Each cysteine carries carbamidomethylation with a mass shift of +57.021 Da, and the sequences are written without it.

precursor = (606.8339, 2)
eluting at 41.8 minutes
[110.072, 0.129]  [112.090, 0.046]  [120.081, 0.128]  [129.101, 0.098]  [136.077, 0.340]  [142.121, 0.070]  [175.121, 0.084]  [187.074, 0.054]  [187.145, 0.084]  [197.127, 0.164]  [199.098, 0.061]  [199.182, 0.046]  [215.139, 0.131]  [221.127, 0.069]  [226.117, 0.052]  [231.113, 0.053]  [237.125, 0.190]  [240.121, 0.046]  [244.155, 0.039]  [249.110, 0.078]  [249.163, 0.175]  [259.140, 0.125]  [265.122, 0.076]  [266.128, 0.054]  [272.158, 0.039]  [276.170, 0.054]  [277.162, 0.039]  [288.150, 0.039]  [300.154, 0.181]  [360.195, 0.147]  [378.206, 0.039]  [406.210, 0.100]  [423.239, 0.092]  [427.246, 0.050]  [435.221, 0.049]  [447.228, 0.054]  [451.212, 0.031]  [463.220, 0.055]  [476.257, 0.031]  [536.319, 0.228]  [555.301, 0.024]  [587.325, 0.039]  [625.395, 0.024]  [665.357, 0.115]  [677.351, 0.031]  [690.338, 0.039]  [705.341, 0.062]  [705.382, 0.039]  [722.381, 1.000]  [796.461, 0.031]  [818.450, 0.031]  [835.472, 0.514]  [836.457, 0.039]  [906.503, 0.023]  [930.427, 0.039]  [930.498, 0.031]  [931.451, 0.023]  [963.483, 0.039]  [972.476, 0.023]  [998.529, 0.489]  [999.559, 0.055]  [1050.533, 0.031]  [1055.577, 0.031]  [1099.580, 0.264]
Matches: {"ITYIGEIFTR": 0.99}
PTMs: none | Formula: C57H89N13O16 | Intensity explained: 68% | Cleavages seen: 9 of 9 | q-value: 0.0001 | Taxon: Oryctolagus cuniculus | Observed mass: 1211.653 Da
Peak identities: Imm-F at 120.081, Imm-Y at 136.077, y1 at 175.121, internal GE at 187.074, a2 at 187.145, b2-H2O at 197.127, b2 at 215.139, y2-NH3 at 259.140, y2 at 276.170, internal IGE at 300.154, b3-H2O at 360.195, b3 at 378.206, y3-NH3 at 406.210, y3 at 423.239, internal TYIG at 435.221, internal GEIF at 447.228, internal YIGE at 463.220, y4 at 536.319, y5 at 665.357, b6 at 677.351, y6 at 722.381, y7-NH3 at 818.450, y7 at 835.472, y8 at 998.529, y9 at 1099.580

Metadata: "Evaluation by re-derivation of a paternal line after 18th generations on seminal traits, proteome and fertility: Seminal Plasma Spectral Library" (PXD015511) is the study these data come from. Sample from Oryctolagus cuniculus. Experimental condition: strain: paternal line R; material: seminal plasma; extract: 1D SDS-PAGE gel slices, in-gel trypsin digest. Peptides were generated by digestion with trypsin. The spectra were recorded on TripleTOF 5600.